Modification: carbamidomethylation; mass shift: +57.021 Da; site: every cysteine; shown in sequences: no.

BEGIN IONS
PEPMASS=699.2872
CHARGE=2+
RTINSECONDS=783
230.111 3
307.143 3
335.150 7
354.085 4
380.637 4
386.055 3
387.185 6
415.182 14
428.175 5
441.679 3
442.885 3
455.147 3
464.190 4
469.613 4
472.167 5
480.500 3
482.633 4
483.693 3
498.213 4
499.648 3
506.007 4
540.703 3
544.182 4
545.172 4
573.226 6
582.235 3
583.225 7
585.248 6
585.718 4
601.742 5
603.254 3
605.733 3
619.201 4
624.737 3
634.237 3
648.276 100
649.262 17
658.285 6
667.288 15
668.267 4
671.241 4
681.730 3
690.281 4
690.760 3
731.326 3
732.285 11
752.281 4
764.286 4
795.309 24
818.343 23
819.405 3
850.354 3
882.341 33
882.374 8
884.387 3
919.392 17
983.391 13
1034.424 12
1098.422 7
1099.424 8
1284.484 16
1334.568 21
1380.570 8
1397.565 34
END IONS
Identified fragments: 335.15 is y2 +CR | 464.19 is y3 +E | 648.28 is y5 +PS | 795.31 is y6 +M(ox) | 882.34 is y7 +S | 441.68 is y7^2+ | 983.39 is y8 +T | 1098.42 is y9 +D | 1284.48 is y11 +GE | 415.18 is b4 | 603.25 is b6 +TS | 818.34 is y7-64 | 919.39 is y8-64 | 483.69 is y8-17^2+ | 1034.42 is y9-64 | 540.70 is y9-18^2+ | 634.24 is y11-17^2+ | 498.21 is b5-18 | 585.25 is b6-18 | 732.29 is b7-18 | 387.19 is a4 | 667.29 is precursor-64^2+ | 690.28 is precursor-18^2+ | 1397.57 is precursor | 1099.42 is y9 iso1
First choice: LGEDTSM(ox)PSECR
Match confidence: very strong
Alternatives: none
PTMs: oxidation on M7; Elemental formula: C53H88N16O24S2; Theoretical neutral mass: 1396.5599 Da; Bonds covered: 8 of 11; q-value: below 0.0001; Order taken from the database: G2-E3, P8-S9, C11-R12

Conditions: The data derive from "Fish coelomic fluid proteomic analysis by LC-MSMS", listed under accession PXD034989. Digested with trypsin. Instrument of acquisition: timsTOF Pro.